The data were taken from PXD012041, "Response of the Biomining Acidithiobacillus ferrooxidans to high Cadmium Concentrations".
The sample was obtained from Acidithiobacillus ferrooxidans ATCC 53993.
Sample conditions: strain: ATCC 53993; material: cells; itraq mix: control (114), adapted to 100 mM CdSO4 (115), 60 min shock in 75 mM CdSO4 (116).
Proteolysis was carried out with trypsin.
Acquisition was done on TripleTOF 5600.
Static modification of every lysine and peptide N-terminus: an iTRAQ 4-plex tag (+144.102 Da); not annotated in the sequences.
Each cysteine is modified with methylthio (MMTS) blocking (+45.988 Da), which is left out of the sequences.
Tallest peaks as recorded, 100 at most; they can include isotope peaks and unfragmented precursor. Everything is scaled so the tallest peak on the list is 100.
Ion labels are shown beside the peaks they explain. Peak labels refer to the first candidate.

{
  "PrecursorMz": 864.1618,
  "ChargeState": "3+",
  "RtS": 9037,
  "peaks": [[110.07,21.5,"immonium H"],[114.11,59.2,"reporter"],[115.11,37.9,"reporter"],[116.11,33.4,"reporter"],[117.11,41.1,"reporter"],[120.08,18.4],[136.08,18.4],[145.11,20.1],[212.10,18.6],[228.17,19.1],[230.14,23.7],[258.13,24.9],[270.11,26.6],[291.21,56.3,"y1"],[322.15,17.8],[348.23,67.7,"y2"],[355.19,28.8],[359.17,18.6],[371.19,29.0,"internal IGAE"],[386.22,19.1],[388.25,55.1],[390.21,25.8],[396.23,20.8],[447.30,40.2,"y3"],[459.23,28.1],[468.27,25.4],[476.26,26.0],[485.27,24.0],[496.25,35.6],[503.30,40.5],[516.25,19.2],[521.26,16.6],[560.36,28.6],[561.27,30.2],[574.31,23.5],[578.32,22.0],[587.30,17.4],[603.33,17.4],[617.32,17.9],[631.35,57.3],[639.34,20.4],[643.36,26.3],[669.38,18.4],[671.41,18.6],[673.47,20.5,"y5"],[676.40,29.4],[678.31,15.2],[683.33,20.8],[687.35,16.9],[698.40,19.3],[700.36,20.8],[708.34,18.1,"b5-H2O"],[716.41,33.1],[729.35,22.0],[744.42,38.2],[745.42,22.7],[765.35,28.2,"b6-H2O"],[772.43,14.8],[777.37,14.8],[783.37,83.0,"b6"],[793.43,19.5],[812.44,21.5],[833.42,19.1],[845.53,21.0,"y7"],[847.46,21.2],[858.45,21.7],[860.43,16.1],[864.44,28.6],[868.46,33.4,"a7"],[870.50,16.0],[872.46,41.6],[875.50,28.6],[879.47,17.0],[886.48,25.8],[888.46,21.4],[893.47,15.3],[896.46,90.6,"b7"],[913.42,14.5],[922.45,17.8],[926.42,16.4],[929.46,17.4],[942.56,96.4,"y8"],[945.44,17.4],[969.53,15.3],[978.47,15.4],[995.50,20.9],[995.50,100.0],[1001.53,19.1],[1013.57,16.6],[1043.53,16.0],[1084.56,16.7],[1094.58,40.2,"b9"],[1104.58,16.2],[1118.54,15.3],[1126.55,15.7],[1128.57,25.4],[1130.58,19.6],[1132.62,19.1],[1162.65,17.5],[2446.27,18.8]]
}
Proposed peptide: HLDESGIVVIGAELAPGDILVGK - 0.90
PTMs: only the fixed ones
Chemical formula: C111[13C]6H196N28[15N]2O35
Theoretical neutral mass: 2589.4621 Da
Explained intensity: 30%
Bond coverage: 9 of 22
Source protein: DNA-directed RNA polymerase subunit beta (rpoB, B5ELX2)
Precursor neutral mass: 2589.464 Da
Residues whose order the peaks leave open: H1-G6, I10-A15, G17-D18